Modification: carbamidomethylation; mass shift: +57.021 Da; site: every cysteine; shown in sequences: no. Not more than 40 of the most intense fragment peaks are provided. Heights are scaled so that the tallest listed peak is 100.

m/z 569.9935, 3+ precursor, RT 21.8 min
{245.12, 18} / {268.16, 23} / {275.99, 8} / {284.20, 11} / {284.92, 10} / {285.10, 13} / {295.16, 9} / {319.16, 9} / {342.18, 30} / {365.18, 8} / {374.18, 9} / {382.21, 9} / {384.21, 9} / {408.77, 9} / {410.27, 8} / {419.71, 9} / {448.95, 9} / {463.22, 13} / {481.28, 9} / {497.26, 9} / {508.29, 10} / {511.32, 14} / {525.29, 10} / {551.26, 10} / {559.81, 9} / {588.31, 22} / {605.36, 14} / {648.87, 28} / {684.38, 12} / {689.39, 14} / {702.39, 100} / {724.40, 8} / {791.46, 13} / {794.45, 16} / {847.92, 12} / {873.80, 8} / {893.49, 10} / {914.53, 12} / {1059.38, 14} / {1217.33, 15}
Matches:
  GLLEPGINVIPPFVSR (good)
Elemental formula: C80H130N20O21
Bond coverage: 5 of 15
Protein: Bifunctional short chain isoprenyl diphosphate synthase (ids, Q9HSA8)
Position in protein: 66-81
Species: Halobacterium salinarum
Observed mass: 1706.959 Da
Order not fixed by the main ion series: G1-L3, E4-N8, F13-R16
Labelled peaks: {"y6+": 702.39, "internal-PGI": 268.16, "y5-NH3+": 588.31, "y2-NH3+": 245.12, "b8+": 794.45, "y8+": 914.53, "y6-H2O+": 684.38, "b3+": 284.20, "b9+": 893.49, "y4+": 508.29, "internal-PGIN": 382.21, "internal-PGINV": 481.28}

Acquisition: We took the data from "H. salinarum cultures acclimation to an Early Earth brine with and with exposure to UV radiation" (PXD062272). Taxonomy: Halobacterium salinarum NRC-1. Cell envelopes isolated by ultracentrifugation and sucrose gradient; proteins isolated by methanol/chloroform/water extraction, then reduced, alkylated, trypsin-digested and C18-desalted; reversed-phase UHPLC on ESI-Q-TOF (maXis II), positive mode, data-dependent MS/MS. Experimental condition: strain: NRC-1; material: cell envelope extract; extract: cell envelope proteins, tryptic digest. The protease here was trypsin. The measurements were made on maXis.